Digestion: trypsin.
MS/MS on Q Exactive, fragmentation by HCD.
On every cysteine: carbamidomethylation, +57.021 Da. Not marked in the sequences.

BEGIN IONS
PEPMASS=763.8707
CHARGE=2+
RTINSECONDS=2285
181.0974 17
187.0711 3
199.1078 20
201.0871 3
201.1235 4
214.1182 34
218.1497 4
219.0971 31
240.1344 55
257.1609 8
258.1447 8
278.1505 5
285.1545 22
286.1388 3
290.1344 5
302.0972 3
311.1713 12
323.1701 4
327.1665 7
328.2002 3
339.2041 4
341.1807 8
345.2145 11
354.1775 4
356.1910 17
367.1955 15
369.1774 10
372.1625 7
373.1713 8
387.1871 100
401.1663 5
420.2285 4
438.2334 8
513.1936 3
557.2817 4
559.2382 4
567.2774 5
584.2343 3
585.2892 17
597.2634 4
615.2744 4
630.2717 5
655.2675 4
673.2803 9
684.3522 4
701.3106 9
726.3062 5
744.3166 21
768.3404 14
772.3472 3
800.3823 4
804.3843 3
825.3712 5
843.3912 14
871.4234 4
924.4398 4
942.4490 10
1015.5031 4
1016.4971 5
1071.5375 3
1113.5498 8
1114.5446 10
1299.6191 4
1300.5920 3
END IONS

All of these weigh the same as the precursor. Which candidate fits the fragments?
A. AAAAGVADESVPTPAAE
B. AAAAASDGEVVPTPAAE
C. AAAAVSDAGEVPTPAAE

Option B. The b and y ions that match come to 9 for A, 12 for B and 9 for C.

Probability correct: 99%
Matched peaks:
internal PT-H2O: 181.10
internal GE: 187.07
internal PT: 199.11
y2-H2O: 201.09
b3: 214.12
y2: 219.10
internal PAA: 240.13
a4: 257.16
b4: 285.15
internal GEV: 286.14
y3: 290.13
internal DGE: 302.10
a5: 328.20
internal TPAA: 341.18
b5: 356.19
internal PTPA: 367.20
y4-H2O: 369.18
y4: 387.19
internal DGEV: 401.17
internal PTPAA: 438.23
y6-H2O: 567.28
y6: 585.29
b8-H2O: 597.26
b8: 615.27
y7: 684.35
b9-H2O: 726.31
b9: 744.32
b10-H2O: 825.37
b10: 843.39
b11-H2O: 924.44
b11: 942.45